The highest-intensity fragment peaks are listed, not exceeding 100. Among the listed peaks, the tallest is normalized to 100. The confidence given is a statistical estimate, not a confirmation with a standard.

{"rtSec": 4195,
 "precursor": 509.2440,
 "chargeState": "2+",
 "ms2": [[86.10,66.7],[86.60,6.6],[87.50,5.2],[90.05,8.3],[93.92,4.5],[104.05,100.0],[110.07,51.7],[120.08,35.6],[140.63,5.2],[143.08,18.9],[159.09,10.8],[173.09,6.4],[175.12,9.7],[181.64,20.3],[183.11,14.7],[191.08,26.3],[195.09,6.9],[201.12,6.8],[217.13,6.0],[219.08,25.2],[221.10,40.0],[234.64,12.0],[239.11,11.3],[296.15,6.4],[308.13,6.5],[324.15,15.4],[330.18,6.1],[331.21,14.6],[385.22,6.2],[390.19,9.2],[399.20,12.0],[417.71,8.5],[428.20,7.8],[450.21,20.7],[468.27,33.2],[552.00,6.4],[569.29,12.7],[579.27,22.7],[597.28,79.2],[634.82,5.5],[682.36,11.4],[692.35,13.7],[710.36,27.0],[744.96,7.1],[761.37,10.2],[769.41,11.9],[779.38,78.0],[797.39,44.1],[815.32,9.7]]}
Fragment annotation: 90.05 y1 +A | 221.10 y2 +M | 308.13 y3 +S | 779.38 y8 | 239.11 b2 +HT | 450.21 b5 +GPG | 597.28 b6 +F | 710.36 b7 +L | 797.39 b8 +S | 399.20 b8 2+ | 579.27 b6-H2O | 692.35 b7-H2O | 390.19 b8-H2O 2+ | 569.29 a6 | 183.11 int. LS-H2O | 191.08 int. SM-CO | 201.12 int. LS | 219.08 int. SM | 86.10 imm L/I | 104.05 imm M | 110.07 imm H | 120.08 imm F
Call: HTGPGFLSMA (almost certain)
PTMs: none; Share of listed intensity explained: 72%; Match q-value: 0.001; Precursor neutral mass: 1016.473 Da; Specificity: one end was not made by the enzyme; Residues the ladder does not order: H1-T2, G3-G5

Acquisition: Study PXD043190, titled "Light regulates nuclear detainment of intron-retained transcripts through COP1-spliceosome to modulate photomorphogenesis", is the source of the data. Species of origin: Arabidopsis thaliana. Experimental condition: genotype: DCS1 overexpression (YFP tag); treatment: immunoprecipitation bait DCS1 (YFP tag). The digest was prepared with trypsin. Instrument used: Orbitrap Fusion. Fragmentation used: HCD.